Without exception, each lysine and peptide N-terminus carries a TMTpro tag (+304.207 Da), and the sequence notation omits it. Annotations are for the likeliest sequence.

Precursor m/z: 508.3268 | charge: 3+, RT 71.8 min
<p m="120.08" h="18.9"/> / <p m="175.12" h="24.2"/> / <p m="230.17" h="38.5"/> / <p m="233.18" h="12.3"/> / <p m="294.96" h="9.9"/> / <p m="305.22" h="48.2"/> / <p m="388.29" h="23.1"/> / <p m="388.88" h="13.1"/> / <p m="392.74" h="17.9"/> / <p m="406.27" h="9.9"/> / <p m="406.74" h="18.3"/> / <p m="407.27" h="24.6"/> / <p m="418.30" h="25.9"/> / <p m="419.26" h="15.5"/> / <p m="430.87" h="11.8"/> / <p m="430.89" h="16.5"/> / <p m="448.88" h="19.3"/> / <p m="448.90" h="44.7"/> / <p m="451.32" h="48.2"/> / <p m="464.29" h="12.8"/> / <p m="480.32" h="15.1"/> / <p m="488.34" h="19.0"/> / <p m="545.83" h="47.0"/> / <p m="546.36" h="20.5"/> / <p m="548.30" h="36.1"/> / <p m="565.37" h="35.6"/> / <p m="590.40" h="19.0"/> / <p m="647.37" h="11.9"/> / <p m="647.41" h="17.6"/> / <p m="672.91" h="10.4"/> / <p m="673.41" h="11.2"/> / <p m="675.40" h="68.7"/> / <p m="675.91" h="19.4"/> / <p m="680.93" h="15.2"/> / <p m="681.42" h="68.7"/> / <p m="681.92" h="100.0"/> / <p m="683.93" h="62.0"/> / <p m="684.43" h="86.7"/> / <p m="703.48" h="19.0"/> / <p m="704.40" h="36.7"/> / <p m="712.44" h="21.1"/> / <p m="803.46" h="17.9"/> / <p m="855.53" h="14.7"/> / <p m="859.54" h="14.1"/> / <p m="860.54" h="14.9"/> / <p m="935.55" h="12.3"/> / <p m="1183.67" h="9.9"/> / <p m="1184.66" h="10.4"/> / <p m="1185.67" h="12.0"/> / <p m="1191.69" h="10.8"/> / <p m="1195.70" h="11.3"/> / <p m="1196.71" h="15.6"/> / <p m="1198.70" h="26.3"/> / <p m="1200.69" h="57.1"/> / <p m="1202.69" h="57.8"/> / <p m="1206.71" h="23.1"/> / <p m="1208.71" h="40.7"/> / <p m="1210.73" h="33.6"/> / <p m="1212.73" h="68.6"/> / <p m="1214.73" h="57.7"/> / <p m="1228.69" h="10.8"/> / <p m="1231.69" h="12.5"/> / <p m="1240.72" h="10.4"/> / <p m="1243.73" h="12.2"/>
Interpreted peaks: y1 +K at 451.32, y6²⁺ at 488.34, b1 +N at 419.26, b2 +E at 548.30, b3 +V at 647.37, b4 +G at 704.40, b5 +V at 803.46, y2-NH3 at 590.40, y3-NH3 at 703.48, intact tag at 305.22
Suggested sequence: NEVGVLRK
Reliability: good
Mods: only the fixed ones | Theoretical neutral mass: 1521.9488 Da | Mass error: +6.4 ppm | Share of listed intensity explained: 16% | Bonds covered: 6 of 7 | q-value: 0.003 | Protein: Serine/threonine-protein kinase B-raf (Braf, P28028) | Order not fixed by the main ion series: L6-R7

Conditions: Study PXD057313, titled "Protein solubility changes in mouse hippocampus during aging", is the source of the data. The specimen is from Mus musculus. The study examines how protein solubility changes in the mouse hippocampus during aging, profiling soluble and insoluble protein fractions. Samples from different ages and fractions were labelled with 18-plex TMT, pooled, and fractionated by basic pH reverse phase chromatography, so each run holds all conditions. Conditions of this sample: run type: fraction series; material: hippocampus; fraction: 1. Protein digestion was performed with trypsin. Instrument and fragmentation method: Orbitrap Exploris 480, HCD.